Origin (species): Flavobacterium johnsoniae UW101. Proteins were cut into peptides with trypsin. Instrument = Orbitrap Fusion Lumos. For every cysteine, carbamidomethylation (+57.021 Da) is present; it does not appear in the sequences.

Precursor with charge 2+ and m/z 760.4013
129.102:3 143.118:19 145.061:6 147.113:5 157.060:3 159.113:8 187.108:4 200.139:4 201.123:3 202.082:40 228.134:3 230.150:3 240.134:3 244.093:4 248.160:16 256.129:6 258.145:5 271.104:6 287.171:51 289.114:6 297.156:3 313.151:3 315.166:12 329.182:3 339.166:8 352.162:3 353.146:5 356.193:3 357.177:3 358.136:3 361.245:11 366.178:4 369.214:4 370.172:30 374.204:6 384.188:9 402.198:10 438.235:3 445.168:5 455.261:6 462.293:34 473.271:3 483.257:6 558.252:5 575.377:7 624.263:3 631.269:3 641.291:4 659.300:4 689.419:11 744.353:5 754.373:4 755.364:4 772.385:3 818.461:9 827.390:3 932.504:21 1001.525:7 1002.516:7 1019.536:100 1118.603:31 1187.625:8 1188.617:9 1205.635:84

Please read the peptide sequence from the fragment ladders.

Precursor (2+) at m/z 760.4013: neutral mass 1518.788 Da.

y ladder (C-terminus first), start = water + proton (19.018):
y1 147.113: +128.095 = K
y2 248.160: +101.047 = T
y3 361.245: +113.085 = L/I
y4 462.293: +101.048 = T
y5 575.377: +113.084 = L/I
y6 689.419: +114.042 = N
y7 818.461: +129.042 = E
y8 932.504: +114.043 = N
y9 1019.536: +87.032 = S
y10 1118.603: +99.067 = V
y11 1205.635: +87.032 = S
Interval from the last y ion to the full peptide (MH+): 314.16 = a gap that may be K + W (this step gives no order)

Reading from the N-terminal end, the b series starts at a proton (1.007):
b2 145.061: +144.054 = a gap that may be G + S (this step gives no order)
b3 202.082: +57.021 = G
b4 315.166: +113.084 = L/I
b5 402.198: +87.032 = S

So far the sequence reads [144.054]GLSVSNENLTLTK, with masses in place of the unread parts. Read L as L or I.

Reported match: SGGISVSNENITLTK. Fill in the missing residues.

144.054 = SG (calculated 144.053)
Its calculated mass is 1518.789 Da, and the precursor gives 1518.788.

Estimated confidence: 99%
Peak annotations:
ion	m/z
y1	147.113
y2	248.160
y3	361.245
y4	462.293
y5	575.377
y6	689.419
y7	818.461
y8	932.504
y9	1019.536
y10	1118.603
y11	1205.635
b2	145.061
b3	202.082
b4	315.166
b5	402.198
y1-H2O	129.102
y2-H2O	230.150
y9-H2O	1001.525
y9-NH3	1002.516
y11-H2O	1187.625
y11-NH3	1188.617
b4-H2O	297.156
b5-H2O	384.188
b6-H2O	483.257
a4	287.171
a5	374.204
internal SV-CO	159.113
internal SV	187.108
internal NI-CO	200.139
internal IS	201.123
internal NI	228.134
internal GIS-H2O	240.134
internal NE	244.093
internal GIS	258.145
internal NIT	329.182
internal ENI-H2O	339.166
internal ENI	357.177
internal NEN	358.136
internal SNEN	445.168